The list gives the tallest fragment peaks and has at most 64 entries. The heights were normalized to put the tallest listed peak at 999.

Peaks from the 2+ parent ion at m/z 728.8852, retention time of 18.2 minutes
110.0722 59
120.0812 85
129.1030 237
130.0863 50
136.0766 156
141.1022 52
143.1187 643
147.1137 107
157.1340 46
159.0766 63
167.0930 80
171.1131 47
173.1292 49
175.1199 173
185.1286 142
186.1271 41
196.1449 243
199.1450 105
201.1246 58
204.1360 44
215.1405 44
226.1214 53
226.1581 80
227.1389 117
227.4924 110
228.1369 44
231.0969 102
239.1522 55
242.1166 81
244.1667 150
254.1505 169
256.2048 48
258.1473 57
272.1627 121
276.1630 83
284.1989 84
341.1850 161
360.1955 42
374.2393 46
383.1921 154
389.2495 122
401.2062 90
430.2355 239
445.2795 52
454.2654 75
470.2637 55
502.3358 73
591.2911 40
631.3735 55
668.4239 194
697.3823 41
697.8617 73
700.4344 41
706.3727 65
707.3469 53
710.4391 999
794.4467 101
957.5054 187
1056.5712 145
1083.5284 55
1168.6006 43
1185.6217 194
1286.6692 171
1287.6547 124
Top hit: (+57.02)-LTEVYYELNKK [moderate, 80%]
Assigned peaks:
ion	m/z
y1-18	129.1030
y1-17	130.0863
Imm-Y	136.0766
a1	143.1187
y1	147.1137
b1	171.1131
a2	244.1667
b2-18	254.1505
b2	272.1627
b3-18	383.1921
y3	389.2495
b3	401.2062
y4	502.3358
y5	631.3735
y6	794.4467
y7	957.5054
y8	1056.5712
y9-17	1168.6006
y9	1185.6217
y10	1286.6692

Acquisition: The protein sample was treated with trypsin for digestion. Spectra from Q Exactive HF, fragmentation method HCD.